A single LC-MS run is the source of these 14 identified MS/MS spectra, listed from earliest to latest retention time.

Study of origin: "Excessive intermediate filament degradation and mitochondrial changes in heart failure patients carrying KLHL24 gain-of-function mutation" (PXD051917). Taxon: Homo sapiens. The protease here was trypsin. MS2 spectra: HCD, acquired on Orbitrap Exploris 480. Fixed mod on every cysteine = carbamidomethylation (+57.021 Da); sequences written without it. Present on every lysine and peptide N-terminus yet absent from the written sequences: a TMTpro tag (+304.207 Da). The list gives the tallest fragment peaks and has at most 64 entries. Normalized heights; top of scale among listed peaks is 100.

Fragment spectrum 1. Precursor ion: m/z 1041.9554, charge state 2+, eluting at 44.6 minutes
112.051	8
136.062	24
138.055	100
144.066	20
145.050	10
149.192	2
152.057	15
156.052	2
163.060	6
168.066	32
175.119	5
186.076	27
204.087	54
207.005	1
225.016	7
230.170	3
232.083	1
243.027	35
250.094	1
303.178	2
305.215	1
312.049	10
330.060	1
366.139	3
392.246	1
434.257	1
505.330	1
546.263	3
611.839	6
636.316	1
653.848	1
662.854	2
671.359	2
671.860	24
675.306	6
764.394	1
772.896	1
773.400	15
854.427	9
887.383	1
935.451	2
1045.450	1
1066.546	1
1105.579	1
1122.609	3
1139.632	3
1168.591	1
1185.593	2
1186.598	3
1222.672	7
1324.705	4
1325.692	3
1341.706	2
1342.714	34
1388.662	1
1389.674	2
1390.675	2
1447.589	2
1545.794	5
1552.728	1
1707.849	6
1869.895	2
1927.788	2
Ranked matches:
1. ESDESGESAPDEGGEGAR (prob. 90%)
Calculated monoisotopic mass: 2081.8946 Da
Error: +0.8 ppm
Protein's organism: Homo sapiens
Measured neutral mass: 2081.896 Da
Ions assigned: 175.119 y(1); 303.178 y(3); 305.215 whole tag; 434.257 b(1); 546.263 y(6); 636.316 b(3); 675.306 y(7); 887.383 y(9); 1045.450 y(11); 1447.589 y(15)

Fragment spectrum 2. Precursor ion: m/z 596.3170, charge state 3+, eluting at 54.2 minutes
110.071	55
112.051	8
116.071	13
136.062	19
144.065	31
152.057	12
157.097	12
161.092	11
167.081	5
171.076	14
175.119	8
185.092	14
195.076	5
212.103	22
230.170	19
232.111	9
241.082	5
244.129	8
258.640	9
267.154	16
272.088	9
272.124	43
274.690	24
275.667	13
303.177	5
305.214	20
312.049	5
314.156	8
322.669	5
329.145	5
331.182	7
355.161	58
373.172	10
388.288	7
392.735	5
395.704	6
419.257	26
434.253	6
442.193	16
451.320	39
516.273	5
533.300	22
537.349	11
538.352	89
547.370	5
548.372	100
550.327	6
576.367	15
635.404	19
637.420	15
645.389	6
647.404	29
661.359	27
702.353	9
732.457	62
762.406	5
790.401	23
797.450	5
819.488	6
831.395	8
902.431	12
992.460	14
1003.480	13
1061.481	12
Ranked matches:
1. VTAAHTAEAQAEAGR (prob. 99%)
Calculated monoisotopic mass: 1785.9294 Da
Error: -0.1 ppm
Protein's organism: Homo sapiens
Measured neutral mass: 1785.929 Da
Ions assigned: 110.071 imm. H; 175.119 y(1); 244.129 int TAA; 272.124 int AEA; 303.177 y(3); 305.214 whole tag; 329.145 int EAQ; 373.172 int TAEA; 392.735 b(5)^2; 434.253 b(6)-18^2; 548.372 a(3); 576.367 b(3); 647.404 b(4); 702.353 y(7); 831.395 y(8); 902.431 y(9); 1003.480 y(10)

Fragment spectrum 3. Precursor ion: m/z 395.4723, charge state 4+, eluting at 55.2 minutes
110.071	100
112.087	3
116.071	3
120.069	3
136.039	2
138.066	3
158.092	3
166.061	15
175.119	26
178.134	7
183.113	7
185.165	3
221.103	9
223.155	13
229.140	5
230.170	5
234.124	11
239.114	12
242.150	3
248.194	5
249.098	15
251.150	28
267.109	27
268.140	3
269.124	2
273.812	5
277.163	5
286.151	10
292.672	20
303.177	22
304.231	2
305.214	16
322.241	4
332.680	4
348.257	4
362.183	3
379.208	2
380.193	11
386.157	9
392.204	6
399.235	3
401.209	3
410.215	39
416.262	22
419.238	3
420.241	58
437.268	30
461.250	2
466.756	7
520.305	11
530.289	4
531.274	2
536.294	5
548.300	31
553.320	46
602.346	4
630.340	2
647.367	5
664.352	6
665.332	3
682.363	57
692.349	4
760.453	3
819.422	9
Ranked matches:
1. DQVLHEHIQR (prob. 99%)
Calculated monoisotopic mass: 1577.8599 Da
Error: +0.1 ppm
Protein's organism: Homo sapiens
Measured neutral mass: 1577.860 Da
Ions assigned: 110.071 imm. H; 112.087 imm. R-17; 158.092 y(1)-17; 175.119 y(1); 223.155 int LH-28; 239.114 int HE-28; 242.150 int IQ; 249.098 int HE-18; 251.150 int LH; 267.109 int HE; 273.812 y(6)^3; 277.163 y(4)^2; 286.151 y(2)-17; 303.177 y(2); 305.214 whole tag; 332.680 y(5)-18^2; 362.183 int LHE-18; 379.208 int HIQ; 380.193 int LHE; 399.235 y(3)-17; 401.209 y(6)-18^2; 410.215 y(6)^2; 416.262 y(3); 420.241 b(1); 466.756 y(7)^2; 520.305 a(2); 530.289 b(2)-18; 531.274 b(2)-17; 536.294 y(4)-17; 548.300 b(2); 553.320 y(4); 630.340 b(3)-17; 647.367 b(3); 664.352 y(5)-18; 665.332 y(5)-17; 682.363 y(5); 760.453 b(4); 819.422 y(6)

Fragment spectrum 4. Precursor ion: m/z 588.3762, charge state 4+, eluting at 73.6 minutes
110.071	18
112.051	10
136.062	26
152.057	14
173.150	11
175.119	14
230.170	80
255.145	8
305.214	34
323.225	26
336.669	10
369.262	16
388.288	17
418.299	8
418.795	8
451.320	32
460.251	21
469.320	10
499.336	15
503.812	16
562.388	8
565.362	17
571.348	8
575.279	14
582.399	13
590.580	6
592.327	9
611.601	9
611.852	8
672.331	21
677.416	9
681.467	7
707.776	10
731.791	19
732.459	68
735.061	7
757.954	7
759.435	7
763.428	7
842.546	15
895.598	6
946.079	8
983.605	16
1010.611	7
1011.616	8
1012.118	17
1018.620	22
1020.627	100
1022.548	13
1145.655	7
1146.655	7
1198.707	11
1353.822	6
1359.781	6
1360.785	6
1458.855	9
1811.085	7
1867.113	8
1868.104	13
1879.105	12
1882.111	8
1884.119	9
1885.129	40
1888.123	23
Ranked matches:
1. KVTLSTDKNK (prob. 90%)
Calculated monoisotopic mass: 2349.4738 Da
Error: +0.8 ppm
Protein's organism: Homo sapiens
Measured neutral mass: 2349.476 Da
Ions assigned: 305.214 whole tag; 369.262 b(1)^2; 418.795 b(2)^2; 451.320 y(1); 469.320 b(3)^2; 499.336 y(3)^2; 565.362 y(2); 677.416 b(7)^2; 757.954 y(8)^2; 1353.822 b(7)

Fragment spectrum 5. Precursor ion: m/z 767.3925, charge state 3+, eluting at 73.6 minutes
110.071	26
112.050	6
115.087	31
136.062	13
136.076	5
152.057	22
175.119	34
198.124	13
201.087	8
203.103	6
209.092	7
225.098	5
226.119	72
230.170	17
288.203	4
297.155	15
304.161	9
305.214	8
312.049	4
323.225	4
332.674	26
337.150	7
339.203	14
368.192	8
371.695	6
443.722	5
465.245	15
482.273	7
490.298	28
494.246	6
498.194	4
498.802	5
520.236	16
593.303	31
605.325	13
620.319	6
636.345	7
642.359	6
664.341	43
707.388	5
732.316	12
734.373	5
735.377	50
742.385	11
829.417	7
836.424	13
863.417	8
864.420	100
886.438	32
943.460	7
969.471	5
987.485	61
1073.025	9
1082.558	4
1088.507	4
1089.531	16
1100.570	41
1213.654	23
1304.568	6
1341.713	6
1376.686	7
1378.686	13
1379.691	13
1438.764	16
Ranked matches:
1. SGKDSEAWVPDSEER (prob. 90%)
Calculated monoisotopic mass: 2299.1577 Da
Error: -0.9 ppm
Protein's organism: Homo sapiens
Measured neutral mass: 2299.156 Da
Ions assigned: 175.119 y(1); 304.161 y(2); 305.214 whole tag; 498.802 b(4)^2; 520.236 y(4); 642.359 b(7)^2; 732.316 y(6); 1088.507 y(9); 1304.568 y(11)
Another precursor seems to contribute: CQAAEPQIITGSHDTTIR, charge 3, m/z 768.06; its peaks: 288.203 y(2); 490.298 y(4); 593.303 b(2); 605.325 y(5); 664.341 b(3); 735.377 b(4); 742.385 y(6); 829.417 y(7); 864.420 b(5); 886.438 y(8); 987.485 y(9); 1089.531 b(7); 1100.570 y(10); 1213.654 y(11); 1341.713 y(12); 1438.764 y(13)

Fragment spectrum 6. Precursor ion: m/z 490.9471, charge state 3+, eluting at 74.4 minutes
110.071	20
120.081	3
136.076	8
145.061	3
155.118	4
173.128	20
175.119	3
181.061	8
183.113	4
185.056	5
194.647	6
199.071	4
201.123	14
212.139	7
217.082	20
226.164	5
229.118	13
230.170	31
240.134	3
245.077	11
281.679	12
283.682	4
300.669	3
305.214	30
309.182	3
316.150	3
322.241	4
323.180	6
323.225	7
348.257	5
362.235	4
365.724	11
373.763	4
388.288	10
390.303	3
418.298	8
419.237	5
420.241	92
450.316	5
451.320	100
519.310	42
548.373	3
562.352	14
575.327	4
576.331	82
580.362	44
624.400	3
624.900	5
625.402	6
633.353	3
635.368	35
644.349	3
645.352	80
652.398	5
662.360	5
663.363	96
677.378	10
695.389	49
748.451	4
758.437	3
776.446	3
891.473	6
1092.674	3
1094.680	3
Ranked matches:
1. DVGSLDEK (prob. 99%)
Calculated monoisotopic mass: 1469.8223 Da
Error: -1.9 ppm
Protein's organism: Homo sapiens
Measured neutral mass: 1469.819 Da
Ions assigned: 145.061 int GS; 173.128 int SL-28; 183.113 int SL-18; 201.123 int SL; 217.082 int DE-28; 226.164 y(1)^2; 229.118 int LD; 245.077 int DE; 281.679 y(2)-18^2; 305.214 whole tag; 316.150 int SLD; 420.241 b(1); 451.320 y(1); 519.310 b(2); 562.352 y(2)-18; 576.331 b(3); 580.362 y(2); 635.368 a(4); 645.352 b(4)-18; 663.363 b(4); 677.378 y(3)-18; 695.389 y(3); 748.451 a(5); 758.437 b(5)-18; 776.446 b(5); 891.473 b(6)

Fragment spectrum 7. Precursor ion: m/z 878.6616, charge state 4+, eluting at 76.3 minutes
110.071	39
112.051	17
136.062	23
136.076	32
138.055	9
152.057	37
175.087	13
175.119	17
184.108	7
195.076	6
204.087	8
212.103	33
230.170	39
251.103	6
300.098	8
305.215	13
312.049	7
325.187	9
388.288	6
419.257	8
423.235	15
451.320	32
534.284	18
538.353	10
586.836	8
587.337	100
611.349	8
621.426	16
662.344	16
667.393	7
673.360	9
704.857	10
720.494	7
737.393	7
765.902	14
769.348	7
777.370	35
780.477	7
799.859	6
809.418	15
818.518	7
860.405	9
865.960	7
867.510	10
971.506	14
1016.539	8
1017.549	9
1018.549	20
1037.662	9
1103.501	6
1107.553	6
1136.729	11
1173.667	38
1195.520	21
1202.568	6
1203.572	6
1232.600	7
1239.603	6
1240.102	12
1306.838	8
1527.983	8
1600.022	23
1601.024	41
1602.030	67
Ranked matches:
1. YCTETSGVHGDSPYGSGTMDTHSLESK (prob. 90%)
Calculated monoisotopic mass: 3510.6165 Da
Error: +0.2 ppm
Protein's organism: Homo sapiens
Measured neutral mass: 3510.617 Da
Ions assigned: 110.071 imm. H; 136.076 imm. Y; 305.215 whole tag; 451.320 y(1); 538.353 y(2); 667.393 y(3); 780.477 y(4); 799.859 b(12)^2; 867.510 y(5); 1103.501 b(7); 1202.568 b(8); 1203.572 b(8) M+1

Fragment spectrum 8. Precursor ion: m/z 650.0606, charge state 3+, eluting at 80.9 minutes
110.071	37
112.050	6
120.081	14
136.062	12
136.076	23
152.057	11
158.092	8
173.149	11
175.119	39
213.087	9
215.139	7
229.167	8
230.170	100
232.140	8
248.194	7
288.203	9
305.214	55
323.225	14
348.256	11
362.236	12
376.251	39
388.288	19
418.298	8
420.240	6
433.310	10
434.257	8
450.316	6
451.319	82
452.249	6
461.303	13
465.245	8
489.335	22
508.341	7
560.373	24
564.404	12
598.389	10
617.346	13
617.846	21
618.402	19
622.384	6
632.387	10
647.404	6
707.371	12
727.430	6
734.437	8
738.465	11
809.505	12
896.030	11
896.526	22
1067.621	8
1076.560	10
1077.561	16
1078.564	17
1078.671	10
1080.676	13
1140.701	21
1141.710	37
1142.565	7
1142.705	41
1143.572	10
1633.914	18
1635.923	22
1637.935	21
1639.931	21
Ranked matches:
1. GVVNKDEFK (prob. 99%)
Calculated monoisotopic mass: 1947.1611 Da
Error: -0.6 ppm
Protein's organism: Homo sapiens
Measured neutral mass: 1947.160 Da
Ions assigned: 120.081 imm. F; 305.214 whole tag; 362.236 b(1); 433.310 a(2); 451.319 y(1); 461.303 b(2); 560.373 b(3); 598.389 y(2); 727.430 y(3)

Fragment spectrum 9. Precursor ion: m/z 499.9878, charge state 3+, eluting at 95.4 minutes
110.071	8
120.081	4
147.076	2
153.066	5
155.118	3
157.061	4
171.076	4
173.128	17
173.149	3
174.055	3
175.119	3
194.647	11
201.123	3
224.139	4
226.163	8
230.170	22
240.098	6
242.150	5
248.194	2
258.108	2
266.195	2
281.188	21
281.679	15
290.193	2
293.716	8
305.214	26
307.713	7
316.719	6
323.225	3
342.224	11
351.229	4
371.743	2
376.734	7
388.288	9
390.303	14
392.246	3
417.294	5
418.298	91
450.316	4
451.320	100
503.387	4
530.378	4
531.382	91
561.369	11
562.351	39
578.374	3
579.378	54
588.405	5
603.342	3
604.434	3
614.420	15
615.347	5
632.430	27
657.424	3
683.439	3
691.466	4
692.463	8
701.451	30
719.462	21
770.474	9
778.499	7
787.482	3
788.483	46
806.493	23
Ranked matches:
1. LLTSSLQK (prob. 99%)
Calculated monoisotopic mass: 1496.9423 Da
Error: -0.5 ppm
Protein's organism: Homo sapiens
Measured neutral mass: 1496.942 Da
Ions assigned: 173.128 int SL-28; 201.123 int SL; 226.163 y(1)^2; 242.150 int LQ; 281.679 y(2)-17^2; 290.193 y(2)^2; 305.214 whole tag; 390.303 a(1); 418.298 b(1); 451.320 y(1); 503.387 a(2); 531.382 b(2); 561.369 y(2)-18; 562.351 y(2)-17; 579.378 y(2); 604.434 a(3); 614.420 b(3)-18; 632.430 b(3); 691.466 a(4); 692.463 y(3); 701.451 b(4)-18; 719.462 b(4); 778.499 a(5); 788.483 b(5)-18; 806.493 b(5)

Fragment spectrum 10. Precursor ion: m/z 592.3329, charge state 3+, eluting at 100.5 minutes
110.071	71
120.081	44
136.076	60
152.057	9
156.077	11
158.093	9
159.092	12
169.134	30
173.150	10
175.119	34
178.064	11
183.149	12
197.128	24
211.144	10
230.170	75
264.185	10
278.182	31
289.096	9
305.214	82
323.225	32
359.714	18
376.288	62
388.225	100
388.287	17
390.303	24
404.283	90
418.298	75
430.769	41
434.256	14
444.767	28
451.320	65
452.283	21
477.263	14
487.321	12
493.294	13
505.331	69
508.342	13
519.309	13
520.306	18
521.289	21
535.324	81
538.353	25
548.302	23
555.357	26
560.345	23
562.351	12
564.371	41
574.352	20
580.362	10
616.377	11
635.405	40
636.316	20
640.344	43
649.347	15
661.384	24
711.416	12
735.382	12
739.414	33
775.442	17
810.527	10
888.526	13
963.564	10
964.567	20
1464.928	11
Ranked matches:
1. FMGVCQLPSK (prob. 90%)
Calculated monoisotopic mass: 1773.9767 Da
Error: +0.1 ppm
Protein's organism: Homo sapiens
Measured neutral mass: 1773.977 Da
Ions assigned: 120.081 imm. F; 305.214 whole tag; 451.320 y(1); 452.283 b(1); 538.353 y(2); 635.405 y(3); 640.344 b(3); 711.416 a(4); 739.414 b(4)

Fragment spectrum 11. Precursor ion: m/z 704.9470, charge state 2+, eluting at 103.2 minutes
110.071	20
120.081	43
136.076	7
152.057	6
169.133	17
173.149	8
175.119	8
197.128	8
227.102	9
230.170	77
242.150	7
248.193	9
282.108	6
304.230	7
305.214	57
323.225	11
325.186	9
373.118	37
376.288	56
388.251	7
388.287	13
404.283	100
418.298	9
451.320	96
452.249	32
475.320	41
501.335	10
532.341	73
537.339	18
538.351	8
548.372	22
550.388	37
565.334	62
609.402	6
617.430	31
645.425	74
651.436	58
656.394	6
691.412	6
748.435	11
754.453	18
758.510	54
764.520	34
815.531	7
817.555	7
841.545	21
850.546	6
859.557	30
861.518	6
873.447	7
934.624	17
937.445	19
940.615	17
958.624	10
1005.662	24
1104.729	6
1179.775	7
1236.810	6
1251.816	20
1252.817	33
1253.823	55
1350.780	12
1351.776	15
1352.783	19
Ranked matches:
1. LCIGIPK (prob. 90%)
Calculated monoisotopic mass: 1407.8769 Da
Error: +1.8 ppm
Protein's organism: Homo sapiens
Measured neutral mass: 1407.879 Da
Ions assigned: 305.214 whole tag; 418.298 b(1); 451.320 y(1); 548.372 y(2); 691.412 b(3); 748.435 b(4); 861.518 b(5)
Another precursor seems to contribute: VAGILTVK, charge 2, m/z 704.97; its peaks: 475.320 b(2); 532.341 b(3); 550.388 y(2); 645.425 b(4); 651.436 y(3); 758.510 b(5); 764.520 y(4); 859.557 b(6); 934.624 y(6); 958.624 b(7); 1005.662 y(7)

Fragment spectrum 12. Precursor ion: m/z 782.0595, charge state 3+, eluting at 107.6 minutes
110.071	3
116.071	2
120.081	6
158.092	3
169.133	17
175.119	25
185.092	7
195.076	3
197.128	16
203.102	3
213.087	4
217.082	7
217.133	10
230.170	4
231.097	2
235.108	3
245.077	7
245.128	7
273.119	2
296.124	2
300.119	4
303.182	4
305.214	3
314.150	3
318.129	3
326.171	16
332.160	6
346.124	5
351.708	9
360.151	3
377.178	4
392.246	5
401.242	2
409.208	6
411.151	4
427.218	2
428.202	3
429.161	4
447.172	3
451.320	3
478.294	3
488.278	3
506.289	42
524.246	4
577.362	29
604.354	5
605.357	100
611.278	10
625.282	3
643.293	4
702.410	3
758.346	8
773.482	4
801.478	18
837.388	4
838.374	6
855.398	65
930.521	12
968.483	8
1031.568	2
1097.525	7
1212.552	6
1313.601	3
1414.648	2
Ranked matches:
1. SNVPVETTDEIPFSFSDR (prob. 99%)
Calculated monoisotopic mass: 2343.1555 Da
Error: +0.5 ppm
Protein's organism: Homo sapiens
Measured neutral mass: 2343.157 Da
Ions assigned: 120.081 imm. F; 158.092 y(1)-17; 169.133 int VP-28; 175.119 y(1); 185.092 int TT-18; 197.128 int VP; 203.102 int TT; 213.087 int ET-18; 217.082 int TD; 217.133 int PF-28; 231.097 int ET; 235.108 int FS; 245.077 int DE; 245.128 int PF; 273.119 y(2)-17; 300.119 int TTD-18; 305.214 whole tag; 314.150 int PFS-18; 318.129 int TTD; 326.171 int PVE; 332.160 int PFS; 346.124 int TDE; 360.151 y(3)-17; 377.178 y(3); 392.246 b(1); 427.218 int PVET; 428.202 y(7)^2; 447.172 int ETTD; 478.294 a(2); 488.278 b(2)-18; 506.289 b(2); 524.246 y(4); 577.362 a(3); 605.357 b(3); 611.278 y(5); 643.293 int PVETTD; 702.410 b(4); 758.346 y(6); 773.482 a(5); 801.478 b(5); 837.388 y(7)-18; 838.374 y(7)-17; 855.398 y(7); 930.521 b(6); 968.483 y(8); 1031.568 b(7); 1097.525 y(9); 1212.552 y(10); 1313.601 y(11); 1414.648 y(12)

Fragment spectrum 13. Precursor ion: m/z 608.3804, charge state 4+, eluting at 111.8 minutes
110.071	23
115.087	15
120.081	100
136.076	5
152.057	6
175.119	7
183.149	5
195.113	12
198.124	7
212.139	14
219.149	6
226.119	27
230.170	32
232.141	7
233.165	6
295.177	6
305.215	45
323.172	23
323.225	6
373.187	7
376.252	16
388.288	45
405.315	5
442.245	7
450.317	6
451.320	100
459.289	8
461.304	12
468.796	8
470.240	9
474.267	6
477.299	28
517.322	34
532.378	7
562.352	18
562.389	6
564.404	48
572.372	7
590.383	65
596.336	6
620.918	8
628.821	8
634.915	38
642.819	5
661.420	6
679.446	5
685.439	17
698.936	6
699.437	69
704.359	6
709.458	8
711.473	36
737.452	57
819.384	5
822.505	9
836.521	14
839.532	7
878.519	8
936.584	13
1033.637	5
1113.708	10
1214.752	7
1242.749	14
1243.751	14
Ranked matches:
1. ATLFVKEPPQFIK (prob. 99%)
Calculated monoisotopic mass: 2429.4868 Da
Error: +2.3 ppm
Protein's organism: Homo sapiens
Measured neutral mass: 2429.492 Da
Ions assigned: 120.081 imm. F; 195.113 int PP; 198.124 int PQ-28; 226.119 int PQ; 305.215 whole tag; 323.172 int PPQ; 373.187 int PQF; 376.252 b(1); 451.320 y(1); 459.289 b(2)-18; 468.796 y(5)^2; 470.240 int PPQF; 477.299 b(2); 517.322 y(6)^2; 532.378 int VK; 562.352 int KE; 562.389 a(3); 564.404 y(2); 572.372 b(3)-18; 590.383 b(3); 634.915 b(6)^2; 661.420 int VKE; 679.446 int FVK; 699.437 b(7)^2; 709.458 a(4); 711.473 y(3); 737.452 b(4); 822.505 y(4)-17; 836.521 b(5); 839.532 y(4); 936.584 y(5); 1033.637 y(6)

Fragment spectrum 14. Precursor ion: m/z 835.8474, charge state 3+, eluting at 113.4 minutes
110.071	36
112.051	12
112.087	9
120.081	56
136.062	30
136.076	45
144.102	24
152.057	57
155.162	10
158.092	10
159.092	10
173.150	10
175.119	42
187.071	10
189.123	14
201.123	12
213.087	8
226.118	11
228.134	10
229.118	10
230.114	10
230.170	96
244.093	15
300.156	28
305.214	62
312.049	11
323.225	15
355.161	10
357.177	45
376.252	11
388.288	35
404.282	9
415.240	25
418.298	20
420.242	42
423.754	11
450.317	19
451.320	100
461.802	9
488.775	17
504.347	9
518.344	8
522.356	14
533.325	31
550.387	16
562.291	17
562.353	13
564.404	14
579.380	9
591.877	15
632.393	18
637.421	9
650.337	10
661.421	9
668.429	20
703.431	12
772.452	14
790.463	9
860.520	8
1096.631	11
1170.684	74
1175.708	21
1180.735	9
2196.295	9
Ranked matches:
1. DLVASLKPGTQVIVLSTR (prob. 90%)
Calculated monoisotopic mass: 2504.5187 Da
Error: +0.7 ppm
Protein's organism: Homo sapiens
Measured neutral mass: 2504.520 Da
Ions assigned: 112.087 imm. R-17; 158.092 y(1)-17; 175.119 y(1); 305.214 whole tag; 420.242 b(1); 533.325 b(2); 632.393 b(3); 668.429 b(7)^2; 703.431 b(4); 772.452 b(5)-18; 790.463 b(5); 1170.684 y(11)